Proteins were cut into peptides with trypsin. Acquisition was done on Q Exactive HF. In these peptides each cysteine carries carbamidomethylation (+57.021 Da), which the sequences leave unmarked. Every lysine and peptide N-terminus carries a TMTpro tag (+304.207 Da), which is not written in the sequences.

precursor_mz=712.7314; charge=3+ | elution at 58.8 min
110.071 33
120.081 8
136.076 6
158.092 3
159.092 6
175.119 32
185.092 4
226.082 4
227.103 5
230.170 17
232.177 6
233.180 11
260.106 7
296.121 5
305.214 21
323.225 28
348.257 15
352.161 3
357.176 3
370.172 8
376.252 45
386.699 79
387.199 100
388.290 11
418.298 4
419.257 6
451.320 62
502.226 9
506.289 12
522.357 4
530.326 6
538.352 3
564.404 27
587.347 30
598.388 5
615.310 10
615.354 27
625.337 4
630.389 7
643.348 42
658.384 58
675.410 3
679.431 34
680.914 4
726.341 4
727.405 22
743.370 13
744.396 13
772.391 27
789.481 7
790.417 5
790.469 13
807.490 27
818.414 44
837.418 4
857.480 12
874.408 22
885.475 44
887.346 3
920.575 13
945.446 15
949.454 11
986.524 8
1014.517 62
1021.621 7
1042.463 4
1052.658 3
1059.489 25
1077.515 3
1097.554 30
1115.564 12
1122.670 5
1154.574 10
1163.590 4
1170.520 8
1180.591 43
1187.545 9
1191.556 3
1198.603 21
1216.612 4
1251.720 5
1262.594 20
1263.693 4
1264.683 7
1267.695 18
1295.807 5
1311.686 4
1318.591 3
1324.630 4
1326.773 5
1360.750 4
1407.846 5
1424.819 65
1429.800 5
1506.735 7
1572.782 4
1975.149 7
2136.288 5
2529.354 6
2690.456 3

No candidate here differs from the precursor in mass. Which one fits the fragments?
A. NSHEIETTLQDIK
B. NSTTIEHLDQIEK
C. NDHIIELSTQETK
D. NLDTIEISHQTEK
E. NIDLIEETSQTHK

Option A. The number of matched b and y ions is 18 for A, 3 for B, 2 for C, 2 for D and 2 for E.

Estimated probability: 99%
Labelled peaks: 451.32 y1 | 564.40 y2 | 679.43 y3 | 807.49 y4 | 920.58 y5 | 1021.62 y6 | 1122.67 y7 | 1251.72 y8 | 419.26 b1 | 506.29 b2 | 643.35 b3 | 772.39 b4 | 386.70 b4 2+ | 885.48 b5 | 1014.52 b6 | 1115.56 b7 | 1216.61 b8 | 1572.78 b11 | 789.48 y4-H2O | 790.47 y4-NH3 | 625.34 b3-H2O | 1097.55 b7-H2O | 1198.60 b8-H2O | 1311.69 b9-H2O | 615.35 a3 | 744.40 a4 | 857.48 a5 | 986.52 a6 | 357.18 int. LQD | 110.07 imm. H | 305.21 cleaved tag
Probable co-eluting peptide: APGGACMQNAMQLDPDR/3 at m/z 712.67, with 175.12 y1 | 387.20 y3 | 502.23 y4 | 530.33 b3 | 587.35 b4 | 615.31 y5 | 658.38 b5 | 743.37 y6 | 818.41 b6 | 874.41 y7 | 945.45 y8 | 949.45 b7 | 1059.49 y9 | 1077.52 b8 | 1187.55 y10 | 1191.56 b9 | 1262.59 b10 | 1318.59 y11